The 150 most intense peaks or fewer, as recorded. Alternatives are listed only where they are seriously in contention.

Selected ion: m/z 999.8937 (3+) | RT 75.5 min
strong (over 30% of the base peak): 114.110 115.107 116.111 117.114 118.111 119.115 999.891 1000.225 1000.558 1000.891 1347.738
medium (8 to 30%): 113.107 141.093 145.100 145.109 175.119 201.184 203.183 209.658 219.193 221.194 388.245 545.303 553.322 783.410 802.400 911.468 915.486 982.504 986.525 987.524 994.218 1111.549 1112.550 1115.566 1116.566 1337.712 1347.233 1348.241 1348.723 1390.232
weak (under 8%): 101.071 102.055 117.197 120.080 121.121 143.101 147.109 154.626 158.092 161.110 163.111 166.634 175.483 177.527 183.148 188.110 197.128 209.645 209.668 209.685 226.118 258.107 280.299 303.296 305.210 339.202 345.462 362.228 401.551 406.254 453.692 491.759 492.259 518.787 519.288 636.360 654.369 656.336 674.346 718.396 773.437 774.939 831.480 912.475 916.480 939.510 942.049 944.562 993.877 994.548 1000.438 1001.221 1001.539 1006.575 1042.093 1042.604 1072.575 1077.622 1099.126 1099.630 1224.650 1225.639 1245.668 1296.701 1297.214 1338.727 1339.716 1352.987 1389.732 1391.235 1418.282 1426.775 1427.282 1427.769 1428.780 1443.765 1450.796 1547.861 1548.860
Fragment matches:
- 101.071: Imm-Q
- 102.055: Imm-E
- 113.107: tag reporter
- 114.110: tag reporter
- 115.107: tag reporter
- 116.111: tag reporter
- 117.114: tag reporter
- 118.111: tag reporter
- 119.115: tag reporter
- 121.121: tag reporter
- 158.092: y1-NH3
- 175.119: y1
- 258.107: int(EQ)
- 305.210: intact tag
- 406.254: b1
- 545.303: y4
- 553.322: b2
- 636.360: b3-H2O
- 654.369: b3
- 656.336: y5-H2O
- 674.346: y5
- 783.410: b4
- 802.400: y6
- 911.468: b5
- 912.475: b5 13C
- 915.486: y7
- 942.049: b11++
- 982.504: b6
- 986.525: y8
- 987.524: y8 13C
- 993.877: precursor-H2O+++
- 994.218: precursor-NH3+++
- 994.548: precursor-NH3+++ 13C
- 999.891: precursor+++
- 1000.225: precursor+++ 13C
- 1000.558: precursor+++ 13C2
- 1000.891: precursor+++ 13C3
- 1006.575: b12++
- 1042.093: b13++
- 1042.604: b13++ 13C
- 1099.126: y16-H2O++
- 1099.630: y16-H2O++ 13C
- 1111.549: b7
- 1112.550: b7 13C
- 1115.566: y9
- 1116.566: y9 13C
- 1224.650: b8
- 1296.701: y19++
- 1337.712: b9
- 1338.727: b9 13C
- 1450.796: b10
- 1547.861: y10
- 1548.860: y10 13C
Peptide candidates:
1. [+304.2054]-TFTEQAEILLK[+304.2054]EAIQEQLER (confidence 0.99)
Calculated mass: 2996.6644 Da
Error: -1.7 ppm
Bonds covered: 17 of 19

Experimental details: Sampled organism(s): Triticum aestivum. The digestion used trypsin. The instrument was Q Exactive HF.